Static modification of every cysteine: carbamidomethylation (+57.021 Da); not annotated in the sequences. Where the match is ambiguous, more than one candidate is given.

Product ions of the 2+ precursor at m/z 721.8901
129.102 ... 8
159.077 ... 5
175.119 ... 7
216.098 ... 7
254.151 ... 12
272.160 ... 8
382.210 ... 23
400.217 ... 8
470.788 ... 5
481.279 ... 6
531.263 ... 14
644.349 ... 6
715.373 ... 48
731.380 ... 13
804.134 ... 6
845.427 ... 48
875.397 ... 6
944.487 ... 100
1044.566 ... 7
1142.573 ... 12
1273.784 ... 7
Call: ALNTVVNSINNQR, high
Modifications: none; Molecular formula: C59H103N21O21; Error: +1.3 ppm; Share of listed intensity explained: 65%; Bonds covered: 7 of 12; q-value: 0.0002; Residues the ladder does not order: A1-T4, N10-Q12
Marked peaks: 175.119 = y1 +R, 531.263 = y4 +NNQ, 644.349 = y5 +I, 731.380 = y6 +S, 845.427 = y7 +N, 944.487 = y8 +V, 400.217 = b4, 382.210 = b4-H2O, 481.279 = b5-H2O, 216.098 = int. NT

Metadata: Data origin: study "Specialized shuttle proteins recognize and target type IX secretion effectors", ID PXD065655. Species: Flavobacterium johnsoniae. Conditions of this sample: strain: CJ1827 (streptomycin-resistant derivative of ATCC 17061); material: cell lysate; medium: Casitone Yeast Extract (CYE); extract: anti-GFP co-immunoprecipitation after DSSO cross-linking. The protein sample was treated with trypsin for digestion. Note that the instrument was Q Exactive Plus. Where isotope peaks gave a fragment's charge, it was converted to its singly charged m/z.